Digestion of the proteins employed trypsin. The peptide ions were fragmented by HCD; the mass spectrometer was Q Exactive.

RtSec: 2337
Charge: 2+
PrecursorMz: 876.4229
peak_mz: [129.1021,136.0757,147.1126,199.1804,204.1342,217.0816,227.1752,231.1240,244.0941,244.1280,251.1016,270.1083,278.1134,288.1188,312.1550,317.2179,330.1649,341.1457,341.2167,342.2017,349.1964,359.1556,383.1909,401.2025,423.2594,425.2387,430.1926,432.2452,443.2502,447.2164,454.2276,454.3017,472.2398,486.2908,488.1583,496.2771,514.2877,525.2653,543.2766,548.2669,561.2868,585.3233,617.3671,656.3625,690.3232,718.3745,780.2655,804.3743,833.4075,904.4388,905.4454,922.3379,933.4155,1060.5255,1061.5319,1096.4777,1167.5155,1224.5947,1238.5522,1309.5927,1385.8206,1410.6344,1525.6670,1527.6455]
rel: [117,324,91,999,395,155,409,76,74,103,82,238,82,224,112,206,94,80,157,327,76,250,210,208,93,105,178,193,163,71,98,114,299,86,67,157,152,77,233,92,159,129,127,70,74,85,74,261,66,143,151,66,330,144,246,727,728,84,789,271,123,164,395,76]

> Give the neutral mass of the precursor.
1750.831 Da, obtained as 2 × (m/z − 1.00728).

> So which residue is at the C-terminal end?
Lysine, i.e. K.

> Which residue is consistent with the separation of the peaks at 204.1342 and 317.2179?
The separation is 113.0837, consistent with leucine or isoleucine (L/I) at residue mass 113.0841.

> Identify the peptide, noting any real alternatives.
LIDTAAAYENEEDIGK
Match confidence: secure

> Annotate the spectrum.
199.1804 a2+; 1238.5522 y11+; 1167.5155 y10+; 1096.4777 y9+; 227.1752 b2+; 204.1342 y2+; 1525.6670 y14+; 933.4155 y8+; 342.2017 b3+; 136.0757 immonium Y; 1309.5927 y12+; 804.3743 y7+; 359.1556 internal DTAA; 270.1083 internal DTA-H2O; 543.2766 y5-H2O+; 288.1188 internal DTA; 401.2025 internal IDTA; 317.2179 y3+; 432.2452 y4+; 1410.6344 y13+; 443.2502 b4+; 561.2868 y5+; 496.2771 b5-H2O+; 217.0816 internal DT; 514.2877 b5+; 585.3233 b6+; 129.1021 y1-H2O+; 312.1550 internal IDT-H2O; 425.2387 b4-H2O+; 244.1280 internal TAA; 330.1649 internal IDT; 147.1126 y1+; 486.2908 a5+; 690.3232 y6+; 244.0941 internal EN; 656.3625 b7+; 488.1583 internal NEED

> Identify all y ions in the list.
y1, y2, y3, y4, y5, y6, y7, y8, y9, y10, y11, y12, y13 and y14.

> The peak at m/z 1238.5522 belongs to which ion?
The ion y11+ gives the peak at m/z 1238.5522; it corresponds to the last 11 residues (AAYENEEDIGK), charge 1+.